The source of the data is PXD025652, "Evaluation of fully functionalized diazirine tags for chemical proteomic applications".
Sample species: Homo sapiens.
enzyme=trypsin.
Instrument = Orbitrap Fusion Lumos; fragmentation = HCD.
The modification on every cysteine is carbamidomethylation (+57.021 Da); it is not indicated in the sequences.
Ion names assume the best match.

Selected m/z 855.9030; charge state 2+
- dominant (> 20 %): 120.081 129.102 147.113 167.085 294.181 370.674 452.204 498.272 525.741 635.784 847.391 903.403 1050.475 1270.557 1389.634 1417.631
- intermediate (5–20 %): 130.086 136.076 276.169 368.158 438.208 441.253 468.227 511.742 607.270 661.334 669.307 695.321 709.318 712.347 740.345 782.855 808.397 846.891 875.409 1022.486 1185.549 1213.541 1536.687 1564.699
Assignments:
y1 +K	147.11
y2 +F	294.18
y3 +F	441.25
y4 +G	498.27
y5 +Y	661.33
y6 +F	808.40
b4	468.23
b6 +SN	669.31
b7 +A	740.35
b7++	370.67
b8 +Y	903.40
b8++	452.20
b9 +F	1050.48
b9++	525.74
b10 +Y	1213.54
b10++	607.27
b11 +G	1270.56
b11++	635.78
b12 +F	1417.63
b12++	709.32
b13 +F	1564.70
b13++	782.86
y1-H2O	129.10
y1-NH3	130.09
y2-H2O	276.17
y13-H2O	1536.69
a7	712.35
a8	875.41
a9	1022.49
a10	1185.55
a12	1389.63
parent-H2O++	846.89
parent-NH3++	847.39
internal FYG	368.16
imm. F	120.08
imm. Y	136.08
Peptide call: RSSHSNAYFYGFFK 99%
Mods: none; Chemical formula: C81H107N21O21; Monoisotopic mass: 1709.7950 Da; Share of listed intensity explained: 84%; Bonds covered: 9 of 13; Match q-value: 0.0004; Source protein: CAAX prenyl protease 1 homolog (ZMPSTE24, O75844); Protein positions: 260-273; Protein's organism: Homo sapiens; Residues the ladder does not order: R1-H4, S5-N6